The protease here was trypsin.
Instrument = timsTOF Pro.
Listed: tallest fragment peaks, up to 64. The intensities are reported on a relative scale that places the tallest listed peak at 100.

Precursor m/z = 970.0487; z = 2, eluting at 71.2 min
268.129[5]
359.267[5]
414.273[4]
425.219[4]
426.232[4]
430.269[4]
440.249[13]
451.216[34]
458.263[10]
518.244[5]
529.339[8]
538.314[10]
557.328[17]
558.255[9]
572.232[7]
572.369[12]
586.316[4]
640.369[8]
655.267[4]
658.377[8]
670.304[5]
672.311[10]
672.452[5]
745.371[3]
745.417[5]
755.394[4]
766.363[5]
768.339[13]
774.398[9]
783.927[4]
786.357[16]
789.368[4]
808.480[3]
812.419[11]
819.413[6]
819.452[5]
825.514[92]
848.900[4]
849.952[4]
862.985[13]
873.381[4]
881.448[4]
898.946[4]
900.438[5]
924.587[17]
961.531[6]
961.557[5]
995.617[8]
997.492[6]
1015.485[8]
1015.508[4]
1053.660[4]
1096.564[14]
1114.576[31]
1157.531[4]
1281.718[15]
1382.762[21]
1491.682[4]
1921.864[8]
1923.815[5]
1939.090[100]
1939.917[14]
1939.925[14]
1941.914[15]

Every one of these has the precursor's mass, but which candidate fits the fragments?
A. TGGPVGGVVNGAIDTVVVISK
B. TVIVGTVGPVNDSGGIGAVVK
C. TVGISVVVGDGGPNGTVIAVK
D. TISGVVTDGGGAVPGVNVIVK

Best fit: D

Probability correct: 0.99
Matched peaks: y3 +IVK 359.27, y5 +NV 572.37, y8 +PGV 825.51, y9 +V 924.59, y10 +A 995.62, y14 1281.72, y15 +T 1382.76, y18(2+) +GVV 819.45, y19(2+) +S 862.99, b5 458.26, b6 +V 557.33, b7 +T 658.38, b12 1015.51, b13 +V 1114.58, y8-17 808.48, b5-18 440.25, b7-18 640.37, b8-18 755.39, b9-18 812.42, b12-18 997.49, b13-18 1096.56, a5 430.27, precursor-17(2+) 961.53, precursor 1939.09